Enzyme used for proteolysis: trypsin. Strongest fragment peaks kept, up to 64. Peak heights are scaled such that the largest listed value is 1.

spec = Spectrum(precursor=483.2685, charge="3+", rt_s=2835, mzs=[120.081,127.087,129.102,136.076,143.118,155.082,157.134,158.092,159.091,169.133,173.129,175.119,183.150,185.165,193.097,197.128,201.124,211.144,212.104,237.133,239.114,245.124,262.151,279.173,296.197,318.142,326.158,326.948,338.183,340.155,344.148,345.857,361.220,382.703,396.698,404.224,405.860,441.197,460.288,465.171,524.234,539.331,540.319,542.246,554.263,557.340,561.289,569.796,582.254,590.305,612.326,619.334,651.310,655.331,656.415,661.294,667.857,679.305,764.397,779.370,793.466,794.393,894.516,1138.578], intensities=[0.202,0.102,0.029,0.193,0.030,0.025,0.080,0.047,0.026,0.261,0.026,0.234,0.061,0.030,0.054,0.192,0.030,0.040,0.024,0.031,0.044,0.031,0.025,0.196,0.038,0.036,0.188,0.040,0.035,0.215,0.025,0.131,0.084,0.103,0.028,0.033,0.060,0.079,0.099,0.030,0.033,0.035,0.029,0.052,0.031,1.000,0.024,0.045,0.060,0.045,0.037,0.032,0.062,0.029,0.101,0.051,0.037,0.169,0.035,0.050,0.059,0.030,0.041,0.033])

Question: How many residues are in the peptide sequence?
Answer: Peptide length = 13 residues.

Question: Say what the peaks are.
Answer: 557.340 = y5, 169.133 = int. PV-CO, 175.119 = y1, 279.173 = y5 2+, 197.128 = int. PV, 679.305 = int. PVEDTH, 656.415 = y6, 460.288 = y4, 361.220 = y3, 441.197 = int. PVED, 183.150 = a2, 793.466 = y7, 542.246 = int. PVEDT, 158.092 = y1-NH3, 569.796 = y10 2+, 239.114 = int. TH, 894.516 = y8, 211.144 = b2, 296.197 = int. VPV, 667.857 = y12 2+, 338.183 = int. THV, 539.331 = y5-H2O, 1138.578 = y10, 619.334 = y11 2+, 237.133 = int. HV, 245.124 = y2-NH3, 655.331 = b6, 540.319 = y5-NH3, 396.698 = b7 2+, 344.148 = int. VED, 262.151 = y2, 561.289 = y10-NH3 2+

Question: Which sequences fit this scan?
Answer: IPVEDTHVPVVSR (99%)

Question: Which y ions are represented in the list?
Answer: y1, y2, y3, y4, y5, y6, y7, y8, y10, y11 and y12.

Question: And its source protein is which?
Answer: MYO2 protein (PTSG_01196, F2U133, Salpingoeca rosetta), residues 348 to 360.